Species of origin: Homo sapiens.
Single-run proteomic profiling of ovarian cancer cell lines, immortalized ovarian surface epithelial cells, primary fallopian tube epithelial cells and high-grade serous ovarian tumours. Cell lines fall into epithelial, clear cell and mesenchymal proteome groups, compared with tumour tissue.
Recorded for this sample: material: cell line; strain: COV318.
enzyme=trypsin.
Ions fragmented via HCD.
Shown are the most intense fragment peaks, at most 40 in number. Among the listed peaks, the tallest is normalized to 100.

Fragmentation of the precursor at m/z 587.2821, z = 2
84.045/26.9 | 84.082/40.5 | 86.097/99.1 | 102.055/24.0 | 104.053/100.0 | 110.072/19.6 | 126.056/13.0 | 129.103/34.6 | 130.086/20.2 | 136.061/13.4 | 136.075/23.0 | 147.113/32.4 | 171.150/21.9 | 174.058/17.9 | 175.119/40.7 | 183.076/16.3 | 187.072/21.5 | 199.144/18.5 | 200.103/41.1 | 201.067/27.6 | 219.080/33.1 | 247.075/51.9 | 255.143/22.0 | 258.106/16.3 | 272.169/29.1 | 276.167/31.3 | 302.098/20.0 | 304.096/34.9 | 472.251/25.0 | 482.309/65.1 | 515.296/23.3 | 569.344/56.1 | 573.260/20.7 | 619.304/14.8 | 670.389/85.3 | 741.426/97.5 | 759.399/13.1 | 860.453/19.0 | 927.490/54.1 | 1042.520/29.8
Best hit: MDGEATSPLPR
How sure: confident
Modified residues: none | Molecular formula: C48H80N14O18S | Precursor error: +0.1 ppm | Bonds covered: 9 of 10 | Protein's organism: Homo sapiens | Residues the ladder does not order: P8-L9
Labelled peaks: {"immonium E-H2O": 84.045, "immonium L/I": 86.097, "immonium E": 102.055, "immonium M": 104.053, "y1": 175.119, "GE internal": 187.072, "a2": 219.080, "b2": 247.075, "y2-NH3": 255.143, "y2": 272.169, "y5-H2O^2+": 276.167, "DGE internal": 302.098, "b3": 304.096, "y4": 482.309, "y5": 569.344, "y6": 670.389, "y7": 741.426, "y9": 927.490, "y10": 1042.520}